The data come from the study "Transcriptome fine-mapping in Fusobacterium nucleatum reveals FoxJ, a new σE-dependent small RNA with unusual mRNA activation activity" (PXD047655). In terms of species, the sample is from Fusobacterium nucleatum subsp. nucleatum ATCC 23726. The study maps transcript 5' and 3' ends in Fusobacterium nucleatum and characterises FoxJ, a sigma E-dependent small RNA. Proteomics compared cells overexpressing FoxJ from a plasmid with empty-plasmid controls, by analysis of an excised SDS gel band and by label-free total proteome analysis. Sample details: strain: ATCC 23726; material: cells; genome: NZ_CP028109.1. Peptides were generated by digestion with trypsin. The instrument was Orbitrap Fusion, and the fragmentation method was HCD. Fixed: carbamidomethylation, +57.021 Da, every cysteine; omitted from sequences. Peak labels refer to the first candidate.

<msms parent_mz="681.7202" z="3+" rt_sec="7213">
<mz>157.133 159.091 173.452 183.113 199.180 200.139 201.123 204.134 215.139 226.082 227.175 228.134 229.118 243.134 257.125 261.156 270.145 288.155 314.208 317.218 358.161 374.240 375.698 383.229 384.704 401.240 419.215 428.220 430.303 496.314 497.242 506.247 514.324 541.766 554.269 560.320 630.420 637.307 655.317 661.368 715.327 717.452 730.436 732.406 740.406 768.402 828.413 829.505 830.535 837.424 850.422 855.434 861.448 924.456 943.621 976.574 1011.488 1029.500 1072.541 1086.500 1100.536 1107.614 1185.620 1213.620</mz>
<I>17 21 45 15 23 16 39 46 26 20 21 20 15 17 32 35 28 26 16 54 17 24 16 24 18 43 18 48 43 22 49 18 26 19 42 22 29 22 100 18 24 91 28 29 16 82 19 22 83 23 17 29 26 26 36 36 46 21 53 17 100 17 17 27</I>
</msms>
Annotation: y2+ (204.134) | y3+ (317.218) | y4+ (430.303) | y6+ (630.420) | y7+ (717.452) | y8+ (830.535) | y9+ (943.621) | b5+ (554.269) | b6+ (655.317) | b7+ (768.402) | b7++ (384.704) | b8+ (855.434) | b8++ (428.220) | b10+ (1029.500) | b11+ (1100.536) | b12+ (1213.620) | b6-H2O+ (637.307) | b7-H2O++ (375.698) | b8-H2O+ (837.424) | b8-H2O++ (419.215) | b9-H2O+ (924.456) | b10-H2O+ (1011.488) | b10-H2O++ (506.247) | b11-H2O++ (541.766) | a7+ (740.406) | a11+ (1072.541) | a12+ (1185.620) | internal-LS-H2O (183.113) | internal-II-CO (199.180) | internal-LS (201.123) | internal-TL (215.139) | internal-II (227.175) | internal-LSS-H2O (270.145) | internal-LSS (288.155) | internal-IIS (314.208) | internal-IISS (401.240)
Rank 1: RPNADTLSSSAIISSILLGK
Conf.: 99%
Next best: n/a
Modifications: none
Error: +0.8 ppm
Backbone bonds with an ion: 12 of 19
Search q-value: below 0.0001
From protein: Heavy metal translocating P-type ATPase (HMPREF0397_1123, D5RD38)
Location: 173-192
Protein's organism: Fusobacterium nucleatum
Observed mass: 2042.139 Da
Order not shown by the fragments: R1-D5, S15-I16, G19-K20
Probably co-isolated: AGQMFVLEDLIK [z=2] - b3+ (257.125) | y6+ (730.436) | y7+ (829.505) | y8+ (976.574) | y9+ (1107.614)